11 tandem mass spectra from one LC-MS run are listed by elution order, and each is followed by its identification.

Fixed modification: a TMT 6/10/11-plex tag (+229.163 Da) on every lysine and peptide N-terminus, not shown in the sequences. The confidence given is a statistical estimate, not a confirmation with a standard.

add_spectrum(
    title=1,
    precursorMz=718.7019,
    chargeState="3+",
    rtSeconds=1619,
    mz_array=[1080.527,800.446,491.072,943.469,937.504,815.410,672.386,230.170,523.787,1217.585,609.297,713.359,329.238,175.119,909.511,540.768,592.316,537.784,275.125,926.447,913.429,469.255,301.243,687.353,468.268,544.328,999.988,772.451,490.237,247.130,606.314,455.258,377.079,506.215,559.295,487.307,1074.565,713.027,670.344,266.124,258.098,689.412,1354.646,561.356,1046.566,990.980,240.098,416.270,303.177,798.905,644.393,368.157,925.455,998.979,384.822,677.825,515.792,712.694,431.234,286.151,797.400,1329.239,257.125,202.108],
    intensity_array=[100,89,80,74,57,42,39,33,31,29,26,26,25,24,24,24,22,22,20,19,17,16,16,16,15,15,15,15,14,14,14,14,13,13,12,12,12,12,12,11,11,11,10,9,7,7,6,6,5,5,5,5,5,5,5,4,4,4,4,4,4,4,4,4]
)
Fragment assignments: {"175.119": "y1+ +R", "303.177": "y2+ +Q", "431.234": "y3+ +Q", "559.295": "y4+ +Q", "687.353": "y5+ +Q", "815.410": "y6+ +Q", "943.469": "y7+ +Q", "1080.527": "y8+ +H", "540.768": "y8++", "1217.585": "y9+ +H", "609.297": "y9++", "1354.646": "y10+ +H", "677.825": "y10++", "913.429": "y15++", "329.238": "b1+ +V", "416.270": "b2+ +S", "487.307": "b3+ +A", "544.328": "b4+ +G", "672.386": "b5+ +Q", "800.446": "b6+ +Q", "937.504": "b7+ +H", "469.255": "b7++", "1074.565": "b8+ +H", "537.784": "b8++", "606.314": "b9++ +H", "670.344": "b10++ +Q", "286.151": "y2-NH3+", "301.243": "a1+", "644.393": "a5+", "772.451": "a6+", "909.511": "a7+", "1046.566": "a8+", "712.694": "parent-H2O+++", "713.027": "parent-NH3+++", "247.130": "internal HH-CO", "257.125": "internal QQ", "266.124": "internal QH", "275.125": "internal HH", "230.170": "tag ion", "713.359": "parent-NH3+++ isotope"}
Likeliest peptide: VSAGQQHHHQQQQQQR
Estimated confidence: firm
Calculated monoisotopic mass: 2153.0790 Da
Error: +2.3 ppm
Explained intensity: 74%
Observed mass: 2153.084 Da
Order not shown by the fragments: none

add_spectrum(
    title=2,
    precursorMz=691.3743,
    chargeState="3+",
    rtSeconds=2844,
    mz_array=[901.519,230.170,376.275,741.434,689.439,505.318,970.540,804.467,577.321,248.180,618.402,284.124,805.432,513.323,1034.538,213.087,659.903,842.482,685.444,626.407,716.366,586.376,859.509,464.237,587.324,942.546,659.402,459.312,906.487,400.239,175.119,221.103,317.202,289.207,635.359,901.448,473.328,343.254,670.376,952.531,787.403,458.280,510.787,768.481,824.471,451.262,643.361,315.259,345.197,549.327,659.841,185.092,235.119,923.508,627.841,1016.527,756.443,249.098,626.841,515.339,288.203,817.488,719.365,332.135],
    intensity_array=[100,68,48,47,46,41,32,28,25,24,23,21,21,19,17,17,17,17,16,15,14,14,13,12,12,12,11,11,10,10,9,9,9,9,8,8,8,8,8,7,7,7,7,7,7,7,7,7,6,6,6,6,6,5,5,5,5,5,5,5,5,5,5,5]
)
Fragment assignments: {"376.275": "y1+ +K", "505.318": "y2+ +E", "618.402": "y3+ +L", "689.439": "y4+ +A", "804.467": "y5+ +D", "901.519": "y6+ +P", "451.262": "y6++", "317.202": "b1+ +S", "464.237": "b2+ +M(+15.99)", "577.321": "b3+ +I", "805.432": "b5+ +LD", "906.487": "b6+ +T", "1034.538": "b7+ +Q", "510.787": "y7-H2O++", "400.239": "b2-CH4SO+", "513.323": "b3-CH4SO+", "626.407": "b4-CH4SO+", "741.434": "b5-CH4SO+", "842.482": "b6-CH4SO+", "970.540": "b7-CH4SO+", "1016.527": "b7-H2O+", "289.207": "a1+", "549.327": "a3+", "185.092": "internal PD-CO", "213.087": "internal PD", "235.119": "internal HP", "284.124": "internal PDA", "230.170": "tag ion"}
Likeliest peptide: SM(+15.99)ILDTQHPDALEK
Estimated confidence: firm
Calculated monoisotopic mass: 2071.1025 Da
Error: -0.7 ppm
Explained intensity: 68%
From protein: Titin (sls, Q9I7U4)
Observed mass: 2071.101 Da
Order not shown by the fragments: L4-D5

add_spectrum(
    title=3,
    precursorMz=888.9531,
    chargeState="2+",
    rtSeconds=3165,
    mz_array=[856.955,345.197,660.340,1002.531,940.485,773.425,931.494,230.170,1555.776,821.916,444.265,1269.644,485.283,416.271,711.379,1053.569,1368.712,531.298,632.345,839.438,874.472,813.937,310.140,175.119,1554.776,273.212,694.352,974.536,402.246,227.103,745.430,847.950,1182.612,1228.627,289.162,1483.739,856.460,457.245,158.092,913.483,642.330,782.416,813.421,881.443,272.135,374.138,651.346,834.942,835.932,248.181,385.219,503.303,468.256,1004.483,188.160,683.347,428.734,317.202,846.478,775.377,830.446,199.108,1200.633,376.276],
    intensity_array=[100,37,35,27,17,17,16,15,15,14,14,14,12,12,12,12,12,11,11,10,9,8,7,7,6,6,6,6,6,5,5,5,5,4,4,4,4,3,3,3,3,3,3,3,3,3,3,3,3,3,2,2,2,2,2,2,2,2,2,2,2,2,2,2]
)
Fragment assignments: {"175.119": "y1+ +R", "289.162": "y3+ +GG", "402.246": "y4+ +L", "775.377": "y7+ +PEM(+15.99)", "1004.483": "y10+ +TGA", "345.197": "b1+ +D", "444.265": "b2+ +V", "531.298": "b3+ +S", "660.340": "b4+ +E", "773.425": "b5+ +I", "874.472": "b6+ +T", "931.494": "b7+ +G", "1002.531": "b8+ +A", "1228.627": "b10+ +PE", "158.092": "y1-NH3+", "272.135": "y3-NH3+", "385.219": "y4-NH3+", "485.283": "y5-CH4SO+", "711.379": "y7-CH4SO+", "782.416": "y8-CH4SO+", "839.438": "y9-CH4SO+", "940.485": "y10-CH4SO+", "1053.569": "y11-CH4SO+", "1182.612": "y12-CH4SO+", "1269.644": "y13-CH4SO+", "1368.712": "y14-CH4SO+", "642.330": "b4-H2O+", "856.460": "b6-H2O+", "913.483": "b7-H2O+", "317.202": "a1+", "416.271": "a2+", "503.303": "a3+", "632.345": "a4+", "745.430": "a5+", "846.478": "a6+", "974.536": "a8+", "1200.633": "a10+", "856.955": "parent-CH4SO++", "374.138": "internal PEM(+15.99)", "230.170": "tag ion"}
Likeliest peptide: DVSEITGAPEM(+15.99)LGGR
Estimated confidence: firm
Calculated monoisotopic mass: 1775.8927 Da
Error: -0.6 ppm
Explained intensity: 81%
From protein: Bifunctional purine biosynthesis protein ATIC (BEST:GH11240, Q9VC18)
Observed mass: 1775.892 Da
Order not shown by the fragments: P9-E10

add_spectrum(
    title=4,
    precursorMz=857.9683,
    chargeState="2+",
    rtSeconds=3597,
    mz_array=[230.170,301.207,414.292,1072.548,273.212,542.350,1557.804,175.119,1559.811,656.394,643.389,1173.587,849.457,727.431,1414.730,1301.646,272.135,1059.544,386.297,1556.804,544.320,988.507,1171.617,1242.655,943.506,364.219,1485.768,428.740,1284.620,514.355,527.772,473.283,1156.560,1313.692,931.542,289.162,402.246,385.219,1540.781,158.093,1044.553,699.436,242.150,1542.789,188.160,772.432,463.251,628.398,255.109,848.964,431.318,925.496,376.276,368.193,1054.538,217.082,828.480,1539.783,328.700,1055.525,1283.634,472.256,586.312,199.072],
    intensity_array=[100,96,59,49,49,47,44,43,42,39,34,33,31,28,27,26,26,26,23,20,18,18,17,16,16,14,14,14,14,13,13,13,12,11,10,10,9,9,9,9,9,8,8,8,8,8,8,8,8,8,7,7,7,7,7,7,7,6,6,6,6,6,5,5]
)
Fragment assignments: {"175.119": "y1+ +R", "289.162": "y2+ +N", "402.246": "y3+ +L", "473.283": "y4+ +A", "544.320": "y5+ +A", "643.389": "y6+ +V", "772.432": "y7+ +E", "988.507": "y9+ +ES", "1059.544": "y10+ +A", "1173.587": "y11+ +N", "1301.646": "y12+ +Q", "1414.730": "y13+ +L", "301.207": "b1+ +A", "414.292": "b2+ +L", "542.350": "b3+ +Q", "656.394": "b4+ +N", "727.431": "b5+ +A", "943.506": "b7+ +ES", "1072.548": "b8+ +E", "1171.617": "b9+ +V", "1242.655": "b10+ +A", "1313.692": "b11+ +A", "158.093": "y1-NH3+", "272.135": "y2-NH3+", "385.219": "y3-NH3+", "1156.560": "y11-NH3+", "1283.634": "y12-H2O+", "1284.620": "y12-NH3+", "925.496": "b7-H2O+", "1054.538": "b8-H2O+", "1055.525": "b8-NH3+", "273.212": "a1+", "386.297": "a2+", "514.355": "a3+", "628.398": "a4+", "699.436": "a5+", "1044.553": "a8+", "848.964": "parent-H2O++", "849.457": "parent-NH3++", "199.072": "internal ES-H2O", "217.082": "internal ES", "242.150": "internal LQ", "230.170": "tag ion"}
Likeliest peptide: ALQNAESEVAALNR
Estimated confidence: firm
Calculated monoisotopic mass: 1713.9213 Da
Error: +0.5 ppm
Explained intensity: 79%
Observed mass: 1713.922 Da
Order not shown by the fragments: E6-S7

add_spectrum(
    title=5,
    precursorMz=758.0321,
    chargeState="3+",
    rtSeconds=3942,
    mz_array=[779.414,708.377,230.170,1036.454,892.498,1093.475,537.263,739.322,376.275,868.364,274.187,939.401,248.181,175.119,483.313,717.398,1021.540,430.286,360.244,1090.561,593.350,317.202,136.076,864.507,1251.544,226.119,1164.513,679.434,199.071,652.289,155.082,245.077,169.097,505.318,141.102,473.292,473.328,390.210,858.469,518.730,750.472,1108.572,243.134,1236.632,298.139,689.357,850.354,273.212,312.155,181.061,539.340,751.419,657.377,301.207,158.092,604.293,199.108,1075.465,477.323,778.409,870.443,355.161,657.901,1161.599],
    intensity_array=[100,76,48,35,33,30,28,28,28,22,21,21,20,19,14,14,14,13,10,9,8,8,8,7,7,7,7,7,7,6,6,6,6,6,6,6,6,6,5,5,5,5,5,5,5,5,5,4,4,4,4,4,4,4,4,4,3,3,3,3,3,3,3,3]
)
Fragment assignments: {"175.119": "y1+ +R", "537.263": "y5+", "652.289": "y6+ +D", "739.322": "y7+ +S", "868.364": "y8+ +E", "939.401": "y9+ +A", "1036.454": "y10+ +P", "518.730": "y10++", "1093.475": "y11+ +G", "1164.513": "y12+ +A", "1251.544": "y13+ +S", "317.202": "b1+ +S", "430.286": "b2+ +L", "593.350": "b3+ +Y", "708.377": "b4+ +D", "779.414": "b5+ +A", "892.498": "b6+ +L", "1021.540": "b7+ +E", "1108.572": "b8+ +S", "1236.632": "b10+ +AG", "158.092": "y1-NH3+", "850.354": "y8-H2O+", "1075.465": "y11-H2O+", "1090.561": "b8-H2O+", "1161.599": "b9-H2O+", "751.419": "a5+", "864.507": "a6+", "141.102": "internal PA-CO", "155.082": "internal GP", "169.097": "internal PA", "226.119": "internal AGP", "243.134": "internal LE", "298.139": "internal PAE", "355.161": "internal GPAE", "136.076": "imm(Y)", "230.170": "tag ion"}
Likeliest peptide: SLYDALESAGPAESDSTSSR
Estimated confidence: firm
Calculated monoisotopic mass: 2271.0706 Da
Error: +1.7 ppm
Explained intensity: 74%
From protein: Ubiquitin-protein ligase E3C (Dmel\CG3356, Q9W196)
Observed mass: 2271.074 Da
Order not shown by the fragments: S16-S19

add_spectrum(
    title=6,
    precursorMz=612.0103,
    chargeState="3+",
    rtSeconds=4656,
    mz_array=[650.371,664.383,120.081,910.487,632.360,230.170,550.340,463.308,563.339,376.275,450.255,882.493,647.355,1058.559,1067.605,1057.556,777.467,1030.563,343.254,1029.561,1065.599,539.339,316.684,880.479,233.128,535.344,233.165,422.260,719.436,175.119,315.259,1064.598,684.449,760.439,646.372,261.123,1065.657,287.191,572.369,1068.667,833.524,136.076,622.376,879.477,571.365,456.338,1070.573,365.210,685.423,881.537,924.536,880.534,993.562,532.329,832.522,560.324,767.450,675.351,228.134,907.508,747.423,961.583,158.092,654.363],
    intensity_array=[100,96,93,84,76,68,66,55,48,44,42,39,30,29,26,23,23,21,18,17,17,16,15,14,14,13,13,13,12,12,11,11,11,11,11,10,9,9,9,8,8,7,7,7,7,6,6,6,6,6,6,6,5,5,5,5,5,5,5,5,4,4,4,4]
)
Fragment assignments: {"376.275": "y1+ +K", "463.308": "y2+ +S", "550.340": "y3+ +S", "664.383": "y4+ +N", "777.467": "y5+ +I", "924.536": "y6+ +F", "287.191": "b1+ +G", "450.255": "b2+ +Y", "563.339": "b3+ +I", "650.371": "b4+ +S", "747.423": "b5+ +P", "910.487": "b6+ +Y", "1057.556": "b7+ +F", "532.329": "y3-H2O+", "646.372": "y4-H2O+", "647.355": "y4-NH3+", "760.439": "y5-NH3+", "907.508": "y6-NH3+", "1070.573": "y7-NH3+", "632.360": "b4-H2O+", "422.260": "a2+", "535.344": "a3+", "622.376": "a4+", "882.493": "a6+", "1029.561": "a7+", "228.134": "internal IN", "233.128": "internal PY-CO", "261.123": "internal PY", "120.081": "imm(F)", "136.076": "imm(Y)", "230.170": "tag ion", "1030.563": "a7+ isotope", "1058.559": "b7+ isotope"}
Likeliest peptide: GYISPYFINSSK
Estimated confidence: firm
Calculated monoisotopic mass: 1833.0078 Da
Error: +0.7 ppm
Explained intensity: 79%
From protein: Heat shock protein 60A (Hsp60A, O02649)
Observed mass: 1833.009 Da
Order not shown by the fragments: none

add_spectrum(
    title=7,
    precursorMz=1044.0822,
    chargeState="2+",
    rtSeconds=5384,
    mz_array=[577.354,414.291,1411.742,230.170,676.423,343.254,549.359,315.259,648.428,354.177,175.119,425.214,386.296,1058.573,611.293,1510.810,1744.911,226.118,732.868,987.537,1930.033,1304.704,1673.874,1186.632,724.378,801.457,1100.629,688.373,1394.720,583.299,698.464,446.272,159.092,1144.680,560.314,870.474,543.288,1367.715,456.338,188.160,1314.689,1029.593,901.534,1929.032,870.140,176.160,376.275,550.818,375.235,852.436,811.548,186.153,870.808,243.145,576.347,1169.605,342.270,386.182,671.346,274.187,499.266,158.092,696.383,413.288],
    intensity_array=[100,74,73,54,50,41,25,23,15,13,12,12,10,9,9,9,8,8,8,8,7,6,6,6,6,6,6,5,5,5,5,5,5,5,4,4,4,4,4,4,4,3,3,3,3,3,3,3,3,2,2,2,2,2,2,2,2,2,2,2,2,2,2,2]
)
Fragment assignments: {"175.119": "y1+ +R", "274.187": "y2+ +V", "375.235": "y3+ +T", "446.272": "y4+ +A", "560.314": "y5+ +N", "688.373": "y6+ +Q", "801.457": "y7+ +I", "987.537": "y8+ +W", "1058.573": "y9+ +A", "1186.632": "y10+ +Q", "1314.689": "y11+ +Q", "1411.742": "y12+ +P", "1510.810": "y13+ +V", "1673.874": "y14+ +Y", "1744.911": "y15+ +A", "343.254": "b1+ +L", "414.291": "b2+ +A", "577.354": "b3+ +Y", "676.423": "b4+ +V", "901.534": "b6+ +PQ", "1029.593": "b7+ +Q", "1100.629": "b8+ +A", "158.092": "y1-NH3+", "543.288": "y5-NH3+", "671.346": "y6-NH3+", "1169.605": "y10-NH3+", "1394.720": "y12-NH3+", "315.259": "a1+", "386.296": "a2+", "549.359": "a3+", "648.428": "a4+", "226.118": "internal PQ", "354.177": "internal PQQ", "386.182": "internal QAW", "425.214": "internal PQQA", "499.266": "internal QAWI", "611.293": "internal PQQAW", "724.378": "internal PQQAWI", "159.092": "imm(W)", "230.170": "tag ion"}
Likeliest peptide: LAYVPQQAWIQNATVR
Estimated confidence: firm
Calculated monoisotopic mass: 2086.1526 Da
Error: -1.3 ppm
Explained intensity: 88%
From protein: ABC-type glutathione-S-conjugate transporter (MRP, Q7KTC0)
Observed mass: 2086.150 Da
Order not shown by the fragments: none

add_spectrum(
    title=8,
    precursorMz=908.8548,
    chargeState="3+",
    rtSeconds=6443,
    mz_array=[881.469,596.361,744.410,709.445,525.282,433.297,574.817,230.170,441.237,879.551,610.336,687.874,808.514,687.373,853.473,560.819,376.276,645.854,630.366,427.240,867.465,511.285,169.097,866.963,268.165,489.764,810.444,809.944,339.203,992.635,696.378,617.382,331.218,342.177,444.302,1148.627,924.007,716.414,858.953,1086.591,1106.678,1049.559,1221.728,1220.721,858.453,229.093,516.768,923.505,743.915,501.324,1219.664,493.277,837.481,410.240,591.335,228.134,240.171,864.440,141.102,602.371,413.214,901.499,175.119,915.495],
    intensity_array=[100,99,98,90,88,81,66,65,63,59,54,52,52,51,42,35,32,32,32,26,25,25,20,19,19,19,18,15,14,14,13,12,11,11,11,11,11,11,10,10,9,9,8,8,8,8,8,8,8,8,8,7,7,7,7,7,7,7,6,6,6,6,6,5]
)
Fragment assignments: {"376.276": "y1+ +K", "433.297": "y2+ +G", "596.361": "y3+ +Y", "709.445": "y4+ +L", "808.514": "y5+ +V", "879.551": "y6+ +A", "992.635": "y7+ +L", "1106.678": "y8+ +N", "1220.721": "y9+ +N", "331.218": "b1+ +T", "444.302": "b2+ +L", "501.324": "b3+ +G", "630.366": "b4+ +E", "744.410": "b5+ +N", "881.469": "b6+ +H", "441.237": "b6++", "489.764": "b7++ +P", "1049.559": "b8+ +A", "525.282": "b8++", "1148.627": "b9+ +V", "574.817": "b9++", "1219.664": "b10+ +A", "610.336": "b10++", "645.854": "b11++ +A", "696.378": "b12++ +T", "809.944": "b14++ +LN", "866.963": "b15++ +N", "923.505": "b16++ +L", "864.440": "b6-NH3+", "516.768": "b8-NH3++", "687.373": "b12-H2O++", "743.915": "b13-H2O++", "858.453": "b15-NH3++", "602.371": "a4+", "716.414": "a5+", "853.473": "a6+", "141.102": "internal PA-CO", "169.097": "internal PA", "228.134": "internal LN", "229.093": "internal NN", "268.165": "internal PAV", "339.203": "internal PAVA", "342.177": "internal LNN", "410.240": "internal PAVAA", "413.214": "internal NNLA", "511.285": "internal PAVAAT", "230.170": "tag ion", "687.874": "b12-H2O++ isotope", "810.444": "b14++ isotope", "858.953": "b15-NH3++ isotope", "867.465": "b15++ isotope", "924.007": "b16++ isotope", "1221.728": "y9+ isotope"}
Likeliest peptide: TLGENHPAVAATLNNLAVLYGK
Estimated confidence: firm
Calculated monoisotopic mass: 2723.5376 Da
Error: +1.8 ppm
Explained intensity: 92%
From protein: Kinesin light chain (Klc, P46824)
Observed mass: 2723.543 Da
Order not shown by the fragments: none

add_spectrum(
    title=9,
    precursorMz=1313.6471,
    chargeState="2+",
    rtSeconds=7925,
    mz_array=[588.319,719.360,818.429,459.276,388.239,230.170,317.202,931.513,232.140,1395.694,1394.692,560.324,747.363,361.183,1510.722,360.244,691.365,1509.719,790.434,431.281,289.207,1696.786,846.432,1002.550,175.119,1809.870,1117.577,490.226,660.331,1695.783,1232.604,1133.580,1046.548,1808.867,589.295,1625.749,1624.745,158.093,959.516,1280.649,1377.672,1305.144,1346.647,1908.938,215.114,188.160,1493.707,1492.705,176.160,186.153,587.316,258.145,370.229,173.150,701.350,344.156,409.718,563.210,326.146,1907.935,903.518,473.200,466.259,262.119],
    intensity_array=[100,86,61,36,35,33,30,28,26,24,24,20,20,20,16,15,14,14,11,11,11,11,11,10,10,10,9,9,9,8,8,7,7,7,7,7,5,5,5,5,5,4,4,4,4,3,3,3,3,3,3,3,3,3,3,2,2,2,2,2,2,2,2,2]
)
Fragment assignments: {"175.119": "y1+ +R", "232.140": "y2+ +G", "361.183": "y3+ +E", "490.226": "y4+ +E", "589.295": "y5+ +V", "660.331": "y6+ +A", "747.363": "y7+ +S", "846.432": "y8+ +V", "959.516": "y9+ +I", "1046.548": "y10+ +S", "1133.580": "y11+ +S", "1280.649": "y12+ +F", "1394.692": "y13+ +N", "1509.719": "y14+ +D", "1624.745": "y15+ +D", "1695.783": "y16+ +A", "1808.867": "y17+ +L", "1907.935": "y18+ +V", "317.202": "b1+ +S", "388.239": "b2+ +A", "459.276": "b3+ +A", "588.319": "b4+ +E", "719.360": "b5+ +M", "818.429": "b6+ +V", "931.513": "b7+ +L", "1002.550": "b8+ +A", "1117.577": "b9+ +D", "1232.604": "b10+ +D", "1346.647": "b11+ +N", "1493.707": "b12+ +F", "158.093": "y1-NH3+", "215.114": "y2-NH3+", "344.156": "y3-NH3+", "473.200": "y4-NH3+", "1377.672": "y13-NH3+", "1492.705": "y14-NH3+", "370.229": "b2-H2O+", "701.350": "b5-H2O+", "289.207": "a1+", "360.244": "a2+", "431.281": "a3+", "560.324": "a4+", "691.365": "a5+", "790.434": "a6+", "903.518": "a7+", "1305.144": "parent-NH3++", "258.145": "internal VSA", "262.119": "internal NF", "230.170": "tag ion", "1395.694": "y13+ isotope", "1510.722": "y14+ isotope", "1625.749": "y15+ isotope", "1696.786": "y16+ isotope", "1809.870": "y17+ isotope", "1908.938": "y18+ isotope"}
Likeliest peptide: SAAEMVLADDNFSSIVSAVEEGR
Estimated confidence: firm
Calculated monoisotopic mass: 2625.2795 Da
Error: +0.1 ppm
Explained intensity: 97%
From protein: Calcium-transporting ATPase sarcoplasmic/endoplasmic reticulum type (SERCA, P22700)
Observed mass: 2625.280 Da
Order not shown by the fragments: none

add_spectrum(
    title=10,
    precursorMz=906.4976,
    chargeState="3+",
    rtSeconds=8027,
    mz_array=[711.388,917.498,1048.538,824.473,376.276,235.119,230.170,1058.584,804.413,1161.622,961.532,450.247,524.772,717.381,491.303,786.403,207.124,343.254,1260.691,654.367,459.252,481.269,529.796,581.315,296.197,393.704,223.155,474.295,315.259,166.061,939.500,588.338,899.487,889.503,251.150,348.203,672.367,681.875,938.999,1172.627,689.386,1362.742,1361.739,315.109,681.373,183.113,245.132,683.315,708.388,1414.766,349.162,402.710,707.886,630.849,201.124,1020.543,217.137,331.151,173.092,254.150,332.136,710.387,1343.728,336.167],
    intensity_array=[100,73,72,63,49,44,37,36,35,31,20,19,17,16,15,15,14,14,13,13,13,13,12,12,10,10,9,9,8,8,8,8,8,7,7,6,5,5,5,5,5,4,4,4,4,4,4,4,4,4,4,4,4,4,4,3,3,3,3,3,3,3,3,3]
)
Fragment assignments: {"376.276": "y1+ +K", "491.303": "y2+ +D", "654.367": "y3+ +Y", "711.388": "y4+ +G", "824.473": "y5+ +I", "961.532": "y6+ +H", "481.269": "y6++", "1058.584": "y7+ +P", "529.796": "y7++", "1172.627": "y8+ +N", "343.254": "b1+ +I", "474.295": "b2+ +M", "588.338": "b3+ +N", "717.381": "b4+ +E", "804.413": "b5+ +S", "917.498": "b6+ +L", "1048.538": "b7+ +M", "1161.622": "b8+ +L", "1260.691": "b9+ +V", "1361.739": "b10+ +T", "786.403": "b5-H2O+", "899.487": "b6-H2O+", "1343.728": "b10-H2O+", "1414.766": "b11-H2O+", "938.999": "b15-NH3++", "315.259": "a1+", "689.386": "a4+", "889.503": "a6+", "1020.543": "a7+", "173.092": "internal TA", "183.113": "internal SL-H2O", "201.124": "internal SL", "207.124": "internal PH-CO", "217.137": "internal LM-CO", "223.155": "internal HI-CO", "235.119": "internal PH", "245.132": "internal LM", "251.150": "internal HI", "348.203": "internal PHI", "349.162": "internal NPH", "683.315": "internal PHIGYD", "230.170": "tag ion", "939.500": "b15-NH3++ isotope", "1362.742": "b10+ isotope"}
Likeliest peptide: IMNESLMLVTALNPHIGYDK
Estimated confidence: firm
Calculated monoisotopic mass: 2716.4698 Da
Error: +0.4 ppm
Explained intensity: 85%
Observed mass: 2716.471 Da
Order not shown by the fragments: A11-L12

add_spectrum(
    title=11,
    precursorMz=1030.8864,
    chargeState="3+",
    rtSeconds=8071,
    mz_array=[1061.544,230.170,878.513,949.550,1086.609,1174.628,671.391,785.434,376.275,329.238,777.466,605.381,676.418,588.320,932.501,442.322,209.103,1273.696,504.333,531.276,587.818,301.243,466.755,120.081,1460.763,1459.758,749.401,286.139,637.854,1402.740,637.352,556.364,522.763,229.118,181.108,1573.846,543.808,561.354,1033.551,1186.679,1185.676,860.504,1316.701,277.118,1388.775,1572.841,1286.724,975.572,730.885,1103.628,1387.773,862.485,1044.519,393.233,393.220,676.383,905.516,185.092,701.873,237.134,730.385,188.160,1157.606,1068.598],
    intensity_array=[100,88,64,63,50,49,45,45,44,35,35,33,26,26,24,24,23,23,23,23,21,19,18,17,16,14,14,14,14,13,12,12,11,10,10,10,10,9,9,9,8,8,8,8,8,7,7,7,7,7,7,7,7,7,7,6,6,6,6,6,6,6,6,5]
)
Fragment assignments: {"376.275": "y1+ +K", "504.333": "y2+ +Q", "605.381": "y3+ +T", "676.418": "y4+ +A", "777.466": "y5+ +T", "878.513": "y6+ +T", "949.550": "y7+ +A", "1086.609": "y8+ +H", "543.808": "y8++", "1185.676": "y9+ +V", "1286.724": "y10+ +T", "1387.773": "y11+ +T", "329.238": "b1+ +V", "442.322": "b2+ +I", "556.364": "b3+ +N", "671.391": "b4+ +D", "785.434": "b5+ +N", "932.501": "b6+ +F", "1061.544": "b7+ +E", "1174.628": "b8+ +I", "1273.696": "b9+ +V", "1402.740": "b10+ +E", "1459.758": "b11+ +G", "1572.841": "b12+ +L", "1157.606": "b19++", "860.504": "y6-H2O+", "1068.598": "y8-H2O+", "1044.519": "b7-NH3+", "301.243": "a1+", "1033.551": "a7+", "181.108": "internal HA-CO", "209.103": "internal HA", "229.118": "internal VE", "237.134": "internal VH", "277.118": "internal FE", "286.139": "internal VEG", "120.081": "imm(F)", "230.170": "tag ion", "1186.679": "y9+ isotope", "1388.775": "y11+ isotope", "1460.763": "b11+ isotope", "1573.846": "b12+ isotope"}
Likeliest peptide: VINDNFEIVEGLMTTVHATTATQK
Estimated confidence: firm
Calculated monoisotopic mass: 3089.6473 Da
Error: -3.2 ppm
Explained intensity: 82%
Observed mass: 3089.637 Da
Order not shown by the fragments: none

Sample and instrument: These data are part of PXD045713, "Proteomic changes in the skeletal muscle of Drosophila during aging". The sample material stems from Drosophila melanogaster. Sample details: run type: fraction series; strain: w1118; material: thorax (skeletal muscle), male; mixed conditions: age 1 week and 8 weeks; fraction: 11. Enzyme: trypsin. Instrument: Orbitrap Fusion; fragmentation: HCD.